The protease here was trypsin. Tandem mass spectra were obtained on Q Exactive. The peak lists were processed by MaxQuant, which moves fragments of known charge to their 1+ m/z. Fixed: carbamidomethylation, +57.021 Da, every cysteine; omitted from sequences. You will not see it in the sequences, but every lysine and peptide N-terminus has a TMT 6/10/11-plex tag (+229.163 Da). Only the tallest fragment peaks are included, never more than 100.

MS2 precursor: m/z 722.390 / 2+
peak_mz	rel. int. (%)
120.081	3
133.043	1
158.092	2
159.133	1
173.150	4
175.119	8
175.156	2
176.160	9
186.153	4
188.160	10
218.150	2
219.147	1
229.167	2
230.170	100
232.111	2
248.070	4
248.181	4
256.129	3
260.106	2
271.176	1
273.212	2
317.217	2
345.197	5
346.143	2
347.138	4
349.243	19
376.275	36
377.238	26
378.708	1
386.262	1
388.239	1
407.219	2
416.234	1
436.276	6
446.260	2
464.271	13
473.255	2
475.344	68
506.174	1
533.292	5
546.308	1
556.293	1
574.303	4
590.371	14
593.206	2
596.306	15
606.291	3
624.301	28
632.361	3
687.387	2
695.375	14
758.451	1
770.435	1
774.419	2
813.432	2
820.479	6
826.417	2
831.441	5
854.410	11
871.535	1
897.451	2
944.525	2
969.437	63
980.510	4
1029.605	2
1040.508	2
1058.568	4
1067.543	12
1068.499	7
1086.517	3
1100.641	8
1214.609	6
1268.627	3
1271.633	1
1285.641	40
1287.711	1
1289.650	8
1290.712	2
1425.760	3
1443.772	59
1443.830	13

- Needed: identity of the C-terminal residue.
  Residue: lysine (K).

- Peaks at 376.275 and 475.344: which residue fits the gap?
  Gap 99.069: valine (V), residue mass 99.068.

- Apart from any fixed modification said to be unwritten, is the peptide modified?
  None.

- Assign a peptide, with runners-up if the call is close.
  FSCVMDVK 98%

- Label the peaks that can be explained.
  {"whole tag": 230.17, "y2+": 475.34, "b6+": 969.44, "precursor+": 1443.77, "y1+": 376.28, "b3+": 624.30, "b1+": 377.24, "a1+": 349.24, "a3+": 596.31, "y3+": 590.37, "b2+": 464.27, "y7+": 1067.54, "b5+": 854.41, "b7+": 1068.50, "a2+": 436.28, "y5+": 820.48, "y6+": 980.51, "int SCV": 347.14, "int SC": 248.07, "F immonium": 120.08, "b3-H2O+": 606.29, "int CV": 260.11, "a7+": 1040.51, "a5+": 826.42, "b2-H2O+": 446.26, "int CV-CO": 232.11, "int VMD": 346.14, "int CVMD": 506.17, "C(cam) immonium": 133.04}

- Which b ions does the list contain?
  b1, b2, b3, b5, b6 and b7.

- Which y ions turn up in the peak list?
  y1, y2, y3, y5, y6 and y7.

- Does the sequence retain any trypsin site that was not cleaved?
  No site was missed.